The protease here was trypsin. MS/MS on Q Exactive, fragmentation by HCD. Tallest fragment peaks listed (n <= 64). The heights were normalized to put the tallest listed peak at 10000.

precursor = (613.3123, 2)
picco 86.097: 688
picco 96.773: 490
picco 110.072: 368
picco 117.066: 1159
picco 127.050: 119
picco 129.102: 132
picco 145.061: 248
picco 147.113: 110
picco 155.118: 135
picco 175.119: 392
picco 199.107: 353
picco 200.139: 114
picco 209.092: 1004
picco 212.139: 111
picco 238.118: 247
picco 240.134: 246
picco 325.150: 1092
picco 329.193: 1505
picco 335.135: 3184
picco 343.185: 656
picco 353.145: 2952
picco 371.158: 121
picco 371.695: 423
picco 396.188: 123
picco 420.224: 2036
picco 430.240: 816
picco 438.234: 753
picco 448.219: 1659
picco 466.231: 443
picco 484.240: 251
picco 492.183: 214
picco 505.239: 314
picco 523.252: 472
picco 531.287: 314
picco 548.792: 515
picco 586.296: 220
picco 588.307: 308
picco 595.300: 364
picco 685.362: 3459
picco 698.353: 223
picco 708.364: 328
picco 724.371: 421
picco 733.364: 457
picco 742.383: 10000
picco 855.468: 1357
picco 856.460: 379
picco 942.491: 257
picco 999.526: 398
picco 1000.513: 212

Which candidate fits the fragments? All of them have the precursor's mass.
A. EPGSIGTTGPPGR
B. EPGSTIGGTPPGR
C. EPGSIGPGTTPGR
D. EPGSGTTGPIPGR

Option C.

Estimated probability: 99%
Assignments:
* 742.38 = y8
* 685.36 = y7
* 353.15 = b4-H2O
* 329.19 = y3
* 855.47 = y9
* 117.07 = int GS-CO
* 209.09 = b2-H2O
* 430.24 = y4
* 86.10 = L/I immonium
* 343.19 = y7++
* 548.79 = y12++
* 523.25 = b6-H2O
* 466.23 = b5-H2O
* 371.70 = y8++
* 724.37 = y8-H2O
* 999.53 = y11
* 175.12 = y1
* 199.11 = a2
* 531.29 = y5
* 588.31 = y6
* 942.49 = y10
* 484.24 = b5
* 145.06 = int GS
* 371.16 = b4
* 127.05 = int GS-H2O